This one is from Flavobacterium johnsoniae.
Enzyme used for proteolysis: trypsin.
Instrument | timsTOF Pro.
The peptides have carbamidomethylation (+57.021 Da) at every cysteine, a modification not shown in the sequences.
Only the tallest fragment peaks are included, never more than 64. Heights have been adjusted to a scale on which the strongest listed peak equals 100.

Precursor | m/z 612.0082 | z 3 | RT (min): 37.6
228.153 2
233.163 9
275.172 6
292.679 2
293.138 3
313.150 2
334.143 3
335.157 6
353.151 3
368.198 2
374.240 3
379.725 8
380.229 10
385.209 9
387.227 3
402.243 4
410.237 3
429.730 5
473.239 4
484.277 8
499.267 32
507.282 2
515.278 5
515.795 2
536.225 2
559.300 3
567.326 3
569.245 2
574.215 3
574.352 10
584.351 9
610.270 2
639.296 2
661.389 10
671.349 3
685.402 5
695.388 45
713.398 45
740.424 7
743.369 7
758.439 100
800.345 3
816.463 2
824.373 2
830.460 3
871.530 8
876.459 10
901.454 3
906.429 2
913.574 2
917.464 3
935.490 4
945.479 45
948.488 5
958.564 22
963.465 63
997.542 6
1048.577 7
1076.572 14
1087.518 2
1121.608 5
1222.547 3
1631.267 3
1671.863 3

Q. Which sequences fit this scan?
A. REVNITYSLPSSLVQK (confidence 0.99)

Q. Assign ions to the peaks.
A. [(275.172, "y2"), (374.240, "y3"), (574.352, "y5"), (661.389, "y6"), (758.439, "y7"), (379.725, "y7(2+)"), (871.530, "y8"), (958.564, "y9"), (1121.608, "y10"), (499.267, "b4"), (713.398, "b6"), (876.459, "b7"), (1076.572, "b9"), (740.424, "y7-H2O"), (830.460, "y15-H2O(2+)"), (368.198, "b3-NH3"), (695.388, "b6-H2O"), (429.730, "b7-H2O(2+)"), (945.479, "b8-H2O"), (473.239, "b8-H2O(2+)"), (685.402, "a6"), (1048.577, "a9"), (385.209, "internal SLPS"), (387.227, "internal SSLV"), (484.277, "internal PSSLV")]

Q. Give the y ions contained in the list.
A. y2, y3, y5, y6, y7, y8, y9 and y10.